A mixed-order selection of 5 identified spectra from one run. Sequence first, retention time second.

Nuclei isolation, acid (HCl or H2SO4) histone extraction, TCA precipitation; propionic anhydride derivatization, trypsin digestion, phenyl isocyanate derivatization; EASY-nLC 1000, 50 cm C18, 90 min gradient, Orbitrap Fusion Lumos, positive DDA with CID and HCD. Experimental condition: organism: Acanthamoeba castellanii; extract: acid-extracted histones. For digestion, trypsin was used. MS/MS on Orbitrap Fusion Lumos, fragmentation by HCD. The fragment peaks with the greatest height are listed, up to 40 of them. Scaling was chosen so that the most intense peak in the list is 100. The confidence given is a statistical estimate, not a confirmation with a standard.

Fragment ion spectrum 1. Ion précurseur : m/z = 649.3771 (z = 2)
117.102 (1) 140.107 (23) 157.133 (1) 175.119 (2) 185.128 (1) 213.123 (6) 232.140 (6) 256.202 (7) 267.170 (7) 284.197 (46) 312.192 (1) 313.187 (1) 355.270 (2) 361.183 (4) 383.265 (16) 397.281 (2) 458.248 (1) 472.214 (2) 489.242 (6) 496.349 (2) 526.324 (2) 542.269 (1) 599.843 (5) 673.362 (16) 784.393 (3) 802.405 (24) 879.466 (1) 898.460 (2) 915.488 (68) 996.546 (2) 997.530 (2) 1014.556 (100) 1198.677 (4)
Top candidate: VK[Propionyl]VLEK[Propionyl]QEGR (very likely, 90%)
Ions assigned:
- 1014.556: y(8)
- 915.488: y(7)
- 284.197: b(2)
- 802.405: y(6)
- 383.265: b(3)
- 673.362: y(5)
- 267.170: b(2)-NH3
- 256.202: a(2)
- 489.242: y(4)
- 232.140: y(2)
- 599.843: y(9)++
- 1198.677: y(9)
- 361.183: y(3)
- 784.393: y(6)-H2O
- 996.546: y(8)-H2O
- 175.119: y(1)
- 526.324: int K[Propionyl]VLE
- 997.530: y(8)-NH3
- 496.349: b(4)
- 397.281: int K[Propionyl]VL
- 898.460: y(7)-NH3
- 472.214: y(4)-NH3
- 355.270: a(3)
- 313.187: int K[Propionyl]Q
- 458.248: y(7)++
Elution time: 37.4 minutes

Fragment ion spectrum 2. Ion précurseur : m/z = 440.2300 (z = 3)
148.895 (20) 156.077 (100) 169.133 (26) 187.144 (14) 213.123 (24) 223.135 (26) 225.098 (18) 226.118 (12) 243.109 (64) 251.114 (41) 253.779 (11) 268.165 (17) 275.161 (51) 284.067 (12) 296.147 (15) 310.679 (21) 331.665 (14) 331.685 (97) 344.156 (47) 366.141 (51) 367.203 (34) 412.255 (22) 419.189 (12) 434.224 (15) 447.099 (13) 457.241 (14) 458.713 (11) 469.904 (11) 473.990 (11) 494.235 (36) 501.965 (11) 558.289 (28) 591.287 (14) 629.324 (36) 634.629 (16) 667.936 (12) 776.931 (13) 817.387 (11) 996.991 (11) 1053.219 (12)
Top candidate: GHDK[Propionyl]PVATLTSH (very likely, 90%)
Ions assigned:
- 156.077: y(1)
- 243.109: y(2)
- 344.156: y(3)
- 629.324: y(6)
- 494.235: b(4)
- 558.289: y(5)
- 225.098: y(2)-H2O
- 268.165: int PVA
- 296.147: b(5)++
- 434.224: precursor-H2O+++
- 457.241: y(4)
- 591.287: b(5)
Elution time: 20.7 minutes

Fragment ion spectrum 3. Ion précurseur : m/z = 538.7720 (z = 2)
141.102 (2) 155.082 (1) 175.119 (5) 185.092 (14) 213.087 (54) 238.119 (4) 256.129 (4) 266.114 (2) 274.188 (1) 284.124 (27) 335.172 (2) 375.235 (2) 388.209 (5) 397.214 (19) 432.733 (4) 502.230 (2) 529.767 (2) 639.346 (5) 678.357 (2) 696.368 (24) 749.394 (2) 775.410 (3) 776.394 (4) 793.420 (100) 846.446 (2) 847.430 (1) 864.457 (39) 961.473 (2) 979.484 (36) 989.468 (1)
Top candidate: PDAPGTYTVR (near certain, 99%)
Ions assigned:
- 793.420: y(7)
- 213.087: b(2)
- 864.457: y(8)
- 979.484: y(9)
- 284.124: b(3)
- 696.368: y(6)
- 397.214: y(7)++
- 185.092: a(2)
- 175.119: y(1)
- 639.346: y(5)
- 388.209: y(7)-H2O++
- 432.733: y(8)++
- 776.394: y(7)-NH3
- 256.129: a(3)
- 775.410: y(7)-H2O
- 375.235: y(3)
- 961.473: y(9)-H2O
- 266.114: b(3)-H2O
- 529.767: precursor-H2O++
- 846.446: y(8)-H2O
- 678.357: y(6)-H2O
- 847.430: y(8)-NH3
- 274.188: y(2)
- 155.082: int PG
Elution time: 45.4 minutes

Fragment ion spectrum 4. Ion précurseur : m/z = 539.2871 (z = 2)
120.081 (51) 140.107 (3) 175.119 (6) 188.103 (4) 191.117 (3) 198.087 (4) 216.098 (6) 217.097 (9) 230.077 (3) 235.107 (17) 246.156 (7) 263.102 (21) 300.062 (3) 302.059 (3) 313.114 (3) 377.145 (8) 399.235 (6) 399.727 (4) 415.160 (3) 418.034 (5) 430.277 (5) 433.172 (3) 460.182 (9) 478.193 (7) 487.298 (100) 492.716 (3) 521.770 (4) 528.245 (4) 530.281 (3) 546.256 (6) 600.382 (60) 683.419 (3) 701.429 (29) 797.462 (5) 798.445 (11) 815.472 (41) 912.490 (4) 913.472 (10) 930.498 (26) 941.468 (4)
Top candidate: FDNTLGK[Propionyl]AR (very likely, 90%)
Ions assigned:
- 487.298: y(4)
- 600.382: y(5)
- 120.081: F immonium
- 815.472: y(7)
- 701.429: y(6)
- 930.498: y(8)
- 263.102: b(2)
- 235.107: a(2)
- 798.445: y(7)-NH3
- 913.472: y(8)-NH3
- 460.182: b(4)-H2O
- 377.145: b(3)
- 246.156: y(2)
- 478.193: b(4)
- 175.119: y(1)
- 216.098: int NT
- 399.235: y(7)-H2O++
- 797.462: y(7)-H2O
- 430.277: y(3)
- 399.727: y(7)-NH3++
- 188.103: int NT-CO
- 198.087: int NT-H2O
- 912.490: y(8)-H2O
- 683.419: y(6)-H2O
- 530.281: precursor-H2O++
- 230.077: int DN
Elution time: 32.3 minutes

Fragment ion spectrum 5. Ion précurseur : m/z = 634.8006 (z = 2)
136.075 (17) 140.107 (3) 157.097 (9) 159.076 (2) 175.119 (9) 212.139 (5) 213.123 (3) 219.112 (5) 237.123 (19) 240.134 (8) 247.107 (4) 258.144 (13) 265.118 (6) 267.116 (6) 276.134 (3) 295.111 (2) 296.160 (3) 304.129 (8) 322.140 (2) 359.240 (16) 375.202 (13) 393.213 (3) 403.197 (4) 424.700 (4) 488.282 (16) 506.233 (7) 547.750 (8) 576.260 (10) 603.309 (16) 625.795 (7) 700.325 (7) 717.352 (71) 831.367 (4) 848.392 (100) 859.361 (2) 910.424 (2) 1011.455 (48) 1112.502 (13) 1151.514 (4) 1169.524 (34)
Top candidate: VGTYMNDEK[Propionyl]R (very likely, 90%)
Ions assigned:
- 848.392: y(6)
- 717.352: y(5)
- 1011.455: y(7)
- 1169.524: y(9)
- 237.123: int TY-CO
- 136.075: Y immonium
- 488.282: y(3)
- 359.240: y(2)
- 603.309: y(4)
- 258.144: b(3)
- 1112.502: y(8)
- 576.260: y(9)-H2O++
- 157.097: b(2)
- 175.119: y(1)
- 304.129: int GTY-H2O
- 240.134: b(3)-H2O
- 506.233: y(7)++
- 625.795: precursor-H2O++
- 700.325: y(5)-NH3
- 265.118: int TY
- 267.116: int YM-CO
- 403.197: b(4)-H2O
- 1151.514: y(9)-H2O
- 831.367: y(6)-NH3
- 247.107: int TY-H2O
- 424.700: y(6)++
- 159.076: int GT
- 295.111: int YM
- 322.140: int GTY
Elution time: 26.7 minutes